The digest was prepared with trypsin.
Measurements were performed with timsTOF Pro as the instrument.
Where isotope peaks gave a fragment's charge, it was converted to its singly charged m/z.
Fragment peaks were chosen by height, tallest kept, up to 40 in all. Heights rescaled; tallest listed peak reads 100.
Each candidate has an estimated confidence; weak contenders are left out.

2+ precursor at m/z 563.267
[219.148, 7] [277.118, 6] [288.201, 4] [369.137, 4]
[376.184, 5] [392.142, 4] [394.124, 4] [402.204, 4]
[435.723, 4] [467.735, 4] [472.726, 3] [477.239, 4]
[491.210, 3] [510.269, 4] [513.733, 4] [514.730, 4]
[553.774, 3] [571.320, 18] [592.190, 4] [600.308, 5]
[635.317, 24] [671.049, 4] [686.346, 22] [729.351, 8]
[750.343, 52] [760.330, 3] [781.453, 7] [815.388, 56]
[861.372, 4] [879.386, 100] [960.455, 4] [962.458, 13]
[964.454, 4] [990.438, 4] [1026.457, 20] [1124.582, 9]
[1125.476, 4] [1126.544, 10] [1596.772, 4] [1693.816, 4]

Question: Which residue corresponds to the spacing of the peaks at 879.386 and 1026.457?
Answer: Peak-to-peak difference 147.071; matches phenylalanine (F), residue mass 147.068.

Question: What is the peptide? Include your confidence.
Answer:
1) VFEDAM[+15.9949]EIR | very high

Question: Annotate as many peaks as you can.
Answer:
a2	219.148
internal FE	277.118
y2	288.201
b3	376.184
internal FED	392.142
b4	491.210
y8²⁺	513.733
y5-CH4SO	571.320
y5	635.317
y6-CH4SO	686.346
y6	750.343
y7-CH4SO	815.388
y7-H2O	861.372
y7	879.386
y8-CH4SO	962.458
y8	1026.457

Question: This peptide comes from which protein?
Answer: Nucleolin (Ncl, P09405), residues 414 to 422.

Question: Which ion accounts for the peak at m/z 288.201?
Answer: The signal at m/z 288.201 is annotated y2: the last 2 residues (IR), charge 1+.